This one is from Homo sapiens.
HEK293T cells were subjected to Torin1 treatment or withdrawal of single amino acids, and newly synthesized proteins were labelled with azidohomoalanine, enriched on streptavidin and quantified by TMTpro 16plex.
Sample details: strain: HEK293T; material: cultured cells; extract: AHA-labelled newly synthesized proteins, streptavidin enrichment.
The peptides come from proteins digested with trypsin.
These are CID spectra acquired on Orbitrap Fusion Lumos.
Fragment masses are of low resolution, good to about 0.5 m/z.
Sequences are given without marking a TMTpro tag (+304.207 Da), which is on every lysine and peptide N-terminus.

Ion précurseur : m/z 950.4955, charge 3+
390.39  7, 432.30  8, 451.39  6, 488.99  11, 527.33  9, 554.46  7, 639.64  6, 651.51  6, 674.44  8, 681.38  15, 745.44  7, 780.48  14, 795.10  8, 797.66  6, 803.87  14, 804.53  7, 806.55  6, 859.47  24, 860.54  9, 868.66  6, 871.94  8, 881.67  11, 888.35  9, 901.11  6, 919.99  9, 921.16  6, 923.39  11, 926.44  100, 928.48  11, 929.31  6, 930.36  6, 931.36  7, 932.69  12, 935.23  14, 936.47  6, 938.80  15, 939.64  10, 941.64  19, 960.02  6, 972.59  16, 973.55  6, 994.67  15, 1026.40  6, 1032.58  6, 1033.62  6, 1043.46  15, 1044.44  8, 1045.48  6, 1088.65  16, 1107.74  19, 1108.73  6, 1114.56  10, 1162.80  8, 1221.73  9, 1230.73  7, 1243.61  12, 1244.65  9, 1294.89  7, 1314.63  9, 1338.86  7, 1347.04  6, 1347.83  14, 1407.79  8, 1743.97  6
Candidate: GTAFVTLLNGEQAEAAINAFHQSR 99%
Theoretical neutral mass: 2848.4792 Da
Share of listed intensity explained: 45%
Species: Homo sapiens
Neutral mass: 2848.465 Da
Stretches of unproven order: G1-F4, G10-E11, S23-R24
Peak assignments:
- y7, 859.47
- b8, 1107.74
- y8, 972.59
- b19++, 1088.65
- y9, 1043.46
- b7, 994.67
- b4, 681.38
- b5, 780.48
- b13++, 803.87
- y11, 1243.61
- b6, 881.67
- y17++, 928.48
- y10, 1114.56
- y4, 527.33
- b9, 1221.73
- y7 isotope, 860.54
- y12, 1314.63
- b11, 1407.79
- y16++, 871.94
- y5, 674.44
- y9 isotope, 1044.44
- b13-H2O++, 795.10
- y6, 745.44
- b21++, 1230.73
- b22++, 1294.89
- y3, 390.39
- y8 isotope, 973.55
- b8 isotope, 1108.73
- b14++, 868.66